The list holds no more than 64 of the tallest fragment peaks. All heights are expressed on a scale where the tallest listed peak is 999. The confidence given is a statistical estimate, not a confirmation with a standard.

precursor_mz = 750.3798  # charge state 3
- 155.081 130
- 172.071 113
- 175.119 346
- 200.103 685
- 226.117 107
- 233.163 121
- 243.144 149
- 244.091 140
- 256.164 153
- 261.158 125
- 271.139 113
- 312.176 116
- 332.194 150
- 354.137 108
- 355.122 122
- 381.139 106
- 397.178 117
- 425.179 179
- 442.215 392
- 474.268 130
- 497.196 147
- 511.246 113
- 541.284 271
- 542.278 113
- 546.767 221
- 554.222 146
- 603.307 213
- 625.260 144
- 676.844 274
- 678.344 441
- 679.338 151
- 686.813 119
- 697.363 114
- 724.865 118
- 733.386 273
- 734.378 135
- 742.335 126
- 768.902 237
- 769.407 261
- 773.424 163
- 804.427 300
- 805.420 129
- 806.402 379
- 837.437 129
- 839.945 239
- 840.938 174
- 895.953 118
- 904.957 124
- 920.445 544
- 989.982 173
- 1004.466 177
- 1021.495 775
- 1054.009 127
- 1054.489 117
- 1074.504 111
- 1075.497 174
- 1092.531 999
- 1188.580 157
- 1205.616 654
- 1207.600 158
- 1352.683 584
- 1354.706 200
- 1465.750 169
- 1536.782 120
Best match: AAGAGNEAAALFLATNGAHVNH(+15.99)R (60%)
Measured neutral mass: 2248.118 Da
Ion assignments: y_1 (175.119), y_3 (442.215), y_4 (541.284), y_5 (678.344), y_7 (806.402), y_8 (920.445), y_9 (1021.495), y_9(2+) (511.246), y_10 (1092.531), y_10(2+) (546.767), y_11 (1205.616), y_11(2+) (603.307), y_12 (1352.683), y_12(2+) (676.844), y_13 (1465.750), y_13(2+) (733.386), y_14 (1536.782), y_14(2+) (768.902), y_15(2+) (804.427), y_16(2+) (839.945), y_19(2+) (989.982), y_21(2+) (1054.009), b_3 (200.103), b_4 (271.139), y_9-17 (1004.466), y_10-18 (1074.504), y_10-17 (1075.497), y_11-17 (1188.580), y_13-17(2+) (724.865), b_6-17 (425.179), b_7-17 (554.222), b_8-17 (625.260), b_20-17(2+) (895.953), a_4 (243.144), internal-GN (172.071), internal-LF-28 (233.163), internal-NE (244.091), internal-AAL (256.164), internal-LF (261.158), y_14(2+)+i (769.407)

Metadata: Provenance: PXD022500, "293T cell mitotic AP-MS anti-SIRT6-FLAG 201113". Source species: Homo sapiens. Sample details: strain: HEK293T; material: cells; treatment: paclitaxel (mitotic arrest); time: mitosis; medium: DMEM with 10% fetal bovine serum; extract: anti-FLAG immunoprecipitation, in-gel digest. Protein digestion was performed with trypsin. Instrument: Q Exactive HF (fragmentation by HCD).